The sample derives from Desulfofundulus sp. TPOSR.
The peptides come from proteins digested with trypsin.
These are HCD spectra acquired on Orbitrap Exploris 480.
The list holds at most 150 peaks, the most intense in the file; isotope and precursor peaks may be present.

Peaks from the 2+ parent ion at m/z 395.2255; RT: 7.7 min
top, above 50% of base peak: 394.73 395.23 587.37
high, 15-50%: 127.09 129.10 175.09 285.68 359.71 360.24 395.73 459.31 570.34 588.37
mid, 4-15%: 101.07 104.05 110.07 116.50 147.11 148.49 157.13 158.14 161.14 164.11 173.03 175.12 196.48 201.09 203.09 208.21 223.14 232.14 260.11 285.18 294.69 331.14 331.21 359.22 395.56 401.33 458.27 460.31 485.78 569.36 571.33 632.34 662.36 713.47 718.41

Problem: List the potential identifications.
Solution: AMQVGRK [confident]

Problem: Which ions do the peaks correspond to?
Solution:
101.07: imm Q
104.05: imm M
129.10: y1-H2O
147.11: y1
175.09: a2
203.09: b2
260.11: int(MQ)
285.68: y5-NH3++
331.14: b3
359.71: y6++
360.24: y3
395.23: p++
395.73: p++ M+1
459.31: y4
570.34: y5-NH3
587.37: y5
588.37: y5 M+1
718.41: y6

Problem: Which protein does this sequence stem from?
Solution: D-3-phosphoglycerate dehydrogenase (GFC01_12310, A0A6N7ISH2, Desulfofundulus thermobenzoicus), residues 483 to 489 (shared; other genes: 1).